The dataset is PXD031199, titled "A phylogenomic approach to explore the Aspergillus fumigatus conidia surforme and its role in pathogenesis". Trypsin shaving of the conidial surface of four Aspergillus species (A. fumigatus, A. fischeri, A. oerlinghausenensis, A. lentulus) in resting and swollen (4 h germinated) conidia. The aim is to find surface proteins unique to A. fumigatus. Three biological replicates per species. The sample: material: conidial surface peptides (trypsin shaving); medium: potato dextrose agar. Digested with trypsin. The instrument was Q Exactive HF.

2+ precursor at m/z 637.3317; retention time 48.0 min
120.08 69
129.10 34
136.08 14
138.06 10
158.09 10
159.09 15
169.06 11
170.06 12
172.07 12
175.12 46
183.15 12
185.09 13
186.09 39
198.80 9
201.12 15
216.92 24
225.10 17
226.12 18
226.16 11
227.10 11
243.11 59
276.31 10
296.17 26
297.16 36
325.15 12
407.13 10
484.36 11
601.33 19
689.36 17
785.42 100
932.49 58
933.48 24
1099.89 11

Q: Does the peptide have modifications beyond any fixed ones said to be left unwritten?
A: No, none.

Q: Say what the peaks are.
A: 175.12 y1+ +R, 601.33 y5+, 785.42 y7+ +PS, 932.49 y8+ +F, 186.09 b2+ +AN, 243.11 b3+ +G, 169.06 b2-NH3+, 225.10 b3-H2O+, 325.15 b4-NH3+, 158.09 a2+, 172.07 internal NG, 185.09 internal PS, 120.08 Imm-F

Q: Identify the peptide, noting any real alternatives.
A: ANGVFPSPLTDR (0.99)

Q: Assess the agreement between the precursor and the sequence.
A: The mass error is +2.0 ppm, as the calculated m/z is 637.3304.

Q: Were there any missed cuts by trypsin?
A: Zero.

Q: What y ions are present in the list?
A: y1, y5, y7 and y8.